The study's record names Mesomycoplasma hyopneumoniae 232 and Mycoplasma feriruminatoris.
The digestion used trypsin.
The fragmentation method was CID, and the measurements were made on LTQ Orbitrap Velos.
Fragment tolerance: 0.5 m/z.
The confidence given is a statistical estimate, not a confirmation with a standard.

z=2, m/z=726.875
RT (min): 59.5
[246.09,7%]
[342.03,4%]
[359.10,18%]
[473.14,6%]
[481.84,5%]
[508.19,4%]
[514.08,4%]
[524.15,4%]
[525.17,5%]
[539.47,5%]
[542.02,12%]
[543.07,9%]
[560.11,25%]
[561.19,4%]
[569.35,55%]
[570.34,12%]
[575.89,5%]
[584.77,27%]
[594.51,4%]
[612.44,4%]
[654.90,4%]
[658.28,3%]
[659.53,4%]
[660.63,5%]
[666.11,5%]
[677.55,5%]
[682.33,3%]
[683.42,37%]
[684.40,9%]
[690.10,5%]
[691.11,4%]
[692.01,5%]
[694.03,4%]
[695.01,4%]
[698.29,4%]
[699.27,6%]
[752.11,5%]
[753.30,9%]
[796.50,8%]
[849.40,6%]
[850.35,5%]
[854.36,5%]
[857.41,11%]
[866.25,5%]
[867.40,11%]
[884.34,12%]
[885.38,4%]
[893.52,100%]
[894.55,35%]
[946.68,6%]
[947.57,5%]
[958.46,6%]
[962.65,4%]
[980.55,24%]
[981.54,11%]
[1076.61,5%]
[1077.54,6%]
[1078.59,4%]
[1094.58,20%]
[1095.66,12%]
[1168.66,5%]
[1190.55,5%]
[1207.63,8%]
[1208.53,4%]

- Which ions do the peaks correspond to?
  246.09 y2 +AR | 569.35 y5 +PII | 683.42 y6 +N | 796.50 y7 +I | 893.52 y8 +P | 980.55 y9 +S | 1094.58 y10 +N | 612.44 y11++ +E | 359.10 b3 +NDE | 473.14 b4 +N | 560.11 b5 +S | 884.34 b8 +PIN | 1207.63 b11 +PII | 962.65 y9-H2O | 342.03 b3-NH3 | 542.02 b5-H2O | 753.30 b7-NH3 | 866.25 b8-H2O | 867.40 b8-NH3 | 1190.55 b11-NH3 | 561.19 b5 isotope | 570.34 y5 isotope | 684.40 y6 isotope | 885.38 b8 isotope | 894.55 y8 isotope | 981.54 y9 isotope | 1095.66 y10 isotope | 1208.53 b11 isotope

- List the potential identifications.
  * NDENSPINPIIAR - 0.99

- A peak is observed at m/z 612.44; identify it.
  The peak at m/z 612.44 is y11++: the last 11 residues (ENSPINPIIAR), charge 2+.